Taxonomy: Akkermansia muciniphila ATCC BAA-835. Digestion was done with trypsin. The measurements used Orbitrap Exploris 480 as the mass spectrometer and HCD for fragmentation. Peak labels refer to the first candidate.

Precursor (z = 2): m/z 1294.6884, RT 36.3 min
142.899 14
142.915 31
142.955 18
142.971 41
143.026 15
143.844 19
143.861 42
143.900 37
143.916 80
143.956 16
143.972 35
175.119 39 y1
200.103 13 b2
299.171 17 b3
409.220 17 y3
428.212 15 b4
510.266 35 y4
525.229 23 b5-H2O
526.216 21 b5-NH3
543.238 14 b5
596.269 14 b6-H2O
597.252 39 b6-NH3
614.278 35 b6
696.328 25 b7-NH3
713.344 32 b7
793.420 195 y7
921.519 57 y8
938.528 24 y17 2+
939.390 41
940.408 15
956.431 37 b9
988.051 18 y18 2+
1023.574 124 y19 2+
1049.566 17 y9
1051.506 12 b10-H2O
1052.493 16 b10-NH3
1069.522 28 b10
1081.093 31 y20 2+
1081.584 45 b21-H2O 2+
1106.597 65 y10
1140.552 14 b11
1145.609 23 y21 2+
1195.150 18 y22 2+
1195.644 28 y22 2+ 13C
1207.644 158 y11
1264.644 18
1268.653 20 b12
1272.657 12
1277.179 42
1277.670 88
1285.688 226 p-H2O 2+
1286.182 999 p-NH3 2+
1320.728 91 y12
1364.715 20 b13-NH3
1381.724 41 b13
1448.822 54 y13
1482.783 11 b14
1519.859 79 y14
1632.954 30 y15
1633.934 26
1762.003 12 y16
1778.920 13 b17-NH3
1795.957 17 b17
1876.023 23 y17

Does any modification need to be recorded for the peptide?
Negative.

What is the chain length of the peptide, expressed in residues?
24 residues.

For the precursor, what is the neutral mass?
By the relation M = (m/z − 1.00728) × 2, M is 2587.362 Da.

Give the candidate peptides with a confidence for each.
QAVEDAVNEIAKITGQKPSVTYAR [confident]